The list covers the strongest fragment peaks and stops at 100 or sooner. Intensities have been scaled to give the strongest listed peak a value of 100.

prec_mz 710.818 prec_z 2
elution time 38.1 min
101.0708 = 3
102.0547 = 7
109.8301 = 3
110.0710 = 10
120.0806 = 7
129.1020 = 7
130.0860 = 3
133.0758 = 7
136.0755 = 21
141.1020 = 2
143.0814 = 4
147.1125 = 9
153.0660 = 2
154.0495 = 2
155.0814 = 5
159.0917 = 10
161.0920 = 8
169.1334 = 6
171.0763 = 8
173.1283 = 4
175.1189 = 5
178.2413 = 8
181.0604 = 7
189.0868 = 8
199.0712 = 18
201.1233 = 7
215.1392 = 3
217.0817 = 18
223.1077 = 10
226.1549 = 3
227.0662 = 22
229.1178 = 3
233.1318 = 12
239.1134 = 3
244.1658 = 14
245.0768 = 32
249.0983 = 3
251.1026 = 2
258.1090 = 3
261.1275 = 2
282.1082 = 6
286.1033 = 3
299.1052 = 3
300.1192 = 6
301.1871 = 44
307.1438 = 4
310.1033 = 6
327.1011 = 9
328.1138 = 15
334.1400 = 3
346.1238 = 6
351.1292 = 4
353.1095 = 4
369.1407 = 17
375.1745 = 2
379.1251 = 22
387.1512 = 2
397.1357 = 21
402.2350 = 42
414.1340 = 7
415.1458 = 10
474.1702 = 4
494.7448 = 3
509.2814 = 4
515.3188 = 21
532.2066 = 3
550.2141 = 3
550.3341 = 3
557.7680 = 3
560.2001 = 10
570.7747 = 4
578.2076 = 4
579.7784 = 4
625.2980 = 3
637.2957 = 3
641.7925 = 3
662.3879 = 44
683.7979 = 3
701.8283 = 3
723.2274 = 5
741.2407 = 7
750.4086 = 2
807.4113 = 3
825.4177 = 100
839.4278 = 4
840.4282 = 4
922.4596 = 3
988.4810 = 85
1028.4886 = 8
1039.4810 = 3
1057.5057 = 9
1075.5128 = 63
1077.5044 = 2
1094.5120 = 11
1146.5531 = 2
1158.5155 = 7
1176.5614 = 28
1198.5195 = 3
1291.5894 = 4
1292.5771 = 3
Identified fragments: 102.0547 is a1; 120.0806 is immonium F; 129.1020 is y1-H2O; 130.0860 is y1-NH3; 136.0755 is immonium Y; 147.1125 is y1; 155.0814 is int. GP; 161.0920 is int. TS-CO; 171.0763 is int. TS-H2O; 189.0868 is int. TS; 215.1392 is int. LT; 217.0817 is a2; 223.1077 is int. SY-CO; 226.1549 is y2-H2O; 227.0662 is b2-H2O; 244.1658 is y2; 245.0768 is b2; 251.1026 is int. SY; 299.1052 is int. YM[Dioxidation]-CO; 301.1871 is y3; 327.1011 is int. YM[Dioxidation]; 328.1138 is b3-H2O; 346.1238 is b3; 402.2350 is y4; 414.1340 is int. SYM[Dioxidation]; 415.1458 is b4-H2O; 474.1702 is int. YM[Dioxidation]F; 494.7448 is y8^2+; 515.3188 is y5; 578.2076 is b5-H2O; 579.7784 is y10-H2O^2+; 637.2957 is y11-H2O^2+; 662.3879 is y6; 741.2407 is b6-H2O; 807.4113 is y7-H2O; 825.4177 is y7; 988.4810 is y8; 1057.5057 is y9-H2O; 1075.5128 is y9; 1176.5614 is y10; 1291.5894 is y11
Possible sequences:
- EDTSYM[Dioxidation]FLTGPK (confidence 90%)
Elemental formula: C62H93N13O23S
Explained intensity: 69%
Backbone bonds with an ion: 11 of 11
Residues whose order the peaks leave open: none

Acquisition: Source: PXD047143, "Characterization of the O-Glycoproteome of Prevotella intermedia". Taxon: Prevotella intermedia ATCC 25611 = DSM 20706. Cells lysed and fractionated; SDS-PAGE into 12 gel segments, in-gel trypsin digestion; Dionex UHPLC with Orbitrap Fusion Lumos, FAIMS, HCD/CID/ETD/EThcD. Sample details: strain: ATCC 25611. Digestion of the proteins employed trypsin. MS2 spectra: HCD, acquired on Orbitrap Fusion Lumos.